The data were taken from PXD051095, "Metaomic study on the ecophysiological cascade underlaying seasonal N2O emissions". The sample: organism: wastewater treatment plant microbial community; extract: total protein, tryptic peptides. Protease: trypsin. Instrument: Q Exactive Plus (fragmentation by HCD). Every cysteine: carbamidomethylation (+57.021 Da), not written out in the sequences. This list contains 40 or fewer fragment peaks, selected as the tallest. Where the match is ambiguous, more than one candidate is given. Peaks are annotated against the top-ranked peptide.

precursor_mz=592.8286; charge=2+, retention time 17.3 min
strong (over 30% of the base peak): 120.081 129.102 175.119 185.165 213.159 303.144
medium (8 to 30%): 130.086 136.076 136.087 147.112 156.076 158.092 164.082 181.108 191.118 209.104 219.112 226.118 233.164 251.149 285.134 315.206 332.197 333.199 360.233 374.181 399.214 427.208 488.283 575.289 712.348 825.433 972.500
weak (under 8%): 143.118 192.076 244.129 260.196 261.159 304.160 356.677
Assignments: 120.081 [Imm-F], 158.092 [y1-NH3], 175.119 [y1], 185.165 [a2], 213.159 [b2], 356.677 [y6^2], 575.289 [y5], 712.348 [y6], 825.433 [y7], 972.500 [y8]
Rank 1: VLFIHSQANR
Conf.: near certain
Modifications: none; Monoisotopic mass: 1183.6462 Da; Precursor error: -3.0 ppm; Explained intensity: 36%; Bonds covered: 5 of 9; Observed mass: 1183.643 Da